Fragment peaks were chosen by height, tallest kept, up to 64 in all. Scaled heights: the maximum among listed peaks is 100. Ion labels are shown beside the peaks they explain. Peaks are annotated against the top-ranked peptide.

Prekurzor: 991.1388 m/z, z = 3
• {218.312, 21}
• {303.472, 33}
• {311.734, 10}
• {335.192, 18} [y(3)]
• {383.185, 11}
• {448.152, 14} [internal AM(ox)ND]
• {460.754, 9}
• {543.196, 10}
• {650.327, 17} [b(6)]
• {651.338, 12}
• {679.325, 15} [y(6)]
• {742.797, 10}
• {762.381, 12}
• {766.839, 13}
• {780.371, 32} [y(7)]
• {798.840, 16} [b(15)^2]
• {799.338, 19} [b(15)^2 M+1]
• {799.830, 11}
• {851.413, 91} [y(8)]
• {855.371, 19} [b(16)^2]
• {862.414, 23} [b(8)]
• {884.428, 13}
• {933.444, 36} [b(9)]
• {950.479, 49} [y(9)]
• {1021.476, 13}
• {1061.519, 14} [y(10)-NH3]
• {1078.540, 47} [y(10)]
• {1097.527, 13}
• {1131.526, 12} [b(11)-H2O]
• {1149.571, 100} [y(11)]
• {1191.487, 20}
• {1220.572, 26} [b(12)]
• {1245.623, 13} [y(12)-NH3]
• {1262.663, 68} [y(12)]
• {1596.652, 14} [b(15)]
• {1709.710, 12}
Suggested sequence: ILGHNDPDASEAM(ox)NDILAQVATNTETSK
Probability: 0.90
Mods: oxidation on M13
Molecular formula: C122H199N35O49S
Monoisotopic mass: 2970.3877 Da
Precursor error: +2.3 ppm
Intensity explained: 74%
Bonds covered: 13 of 27
Source protein: AP-1 complex subunit gamma (AP-1gamma, Q7KVR8)
Residues: 302-329
Taxon: Drosophila melanogaster
Measured neutral mass: 2970.395 Da
Stretches of unproven order: I1-D6, P7-D8, S10-A12, M13-D15, N23-E25, T26-K28

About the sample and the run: The sample comes from Drosophila melanogaster. The study examines how synthetic foldamers that mimic double-stranded DNA affect the chromatin-bound proteome, with a focus on interference with the origin recognition complex. Drosophila cells were grown with 10 µM foldamer or without foldamer for 48 h, then separated into subcellular fractions for proteomic comparison. The sample: material: cultured cells; medium: Schneider's Drosophila medium; time: 48 h. Digestion: trypsin. Recorded with HCD fragmentation (instrument: Q Exactive HF).